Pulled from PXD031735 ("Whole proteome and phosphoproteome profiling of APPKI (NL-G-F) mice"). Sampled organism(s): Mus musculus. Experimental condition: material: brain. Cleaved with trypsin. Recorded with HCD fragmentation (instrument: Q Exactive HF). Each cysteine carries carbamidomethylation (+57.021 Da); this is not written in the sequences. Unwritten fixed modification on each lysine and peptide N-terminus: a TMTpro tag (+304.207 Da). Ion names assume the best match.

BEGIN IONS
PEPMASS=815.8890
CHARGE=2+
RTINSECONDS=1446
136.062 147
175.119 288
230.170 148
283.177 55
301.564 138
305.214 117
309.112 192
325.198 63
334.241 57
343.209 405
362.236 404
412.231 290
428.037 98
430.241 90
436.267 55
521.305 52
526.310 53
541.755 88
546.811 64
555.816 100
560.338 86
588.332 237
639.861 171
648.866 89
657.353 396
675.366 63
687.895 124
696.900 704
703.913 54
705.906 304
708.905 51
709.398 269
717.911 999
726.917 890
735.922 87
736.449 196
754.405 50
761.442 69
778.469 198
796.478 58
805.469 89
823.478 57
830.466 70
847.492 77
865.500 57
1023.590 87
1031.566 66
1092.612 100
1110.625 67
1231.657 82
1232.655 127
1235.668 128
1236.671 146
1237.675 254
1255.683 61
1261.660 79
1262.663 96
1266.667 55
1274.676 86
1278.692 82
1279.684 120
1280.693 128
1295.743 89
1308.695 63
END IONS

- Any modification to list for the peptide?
  Yes, report phosphorylation on S4 and phosphorylation on S8.

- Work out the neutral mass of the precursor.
  The expression (m/z − 1.00728) × 2 evaluates to 1629.763 Da.

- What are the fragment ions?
  175.119 y1, 343.209 y3, 362.236 b1, 588.332 b3, 325.198 y3-H2O, 412.231 y4-H3PO4, 778.469 y7-H3PO4, 657.353 b4-H3PO4, 754.405 b5-H3PO4, 1023.590 b7-H3PO4, 334.241 a1, 560.338 a3, 305.214 cleaved tag

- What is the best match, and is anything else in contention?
  GPES[+79.9663]PLRS[+79.9663]PAR
Chance of being right: 99%
Close rivals: none in contention

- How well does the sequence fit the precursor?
  Error +2.0 ppm vs. calculated m/z 815.8874.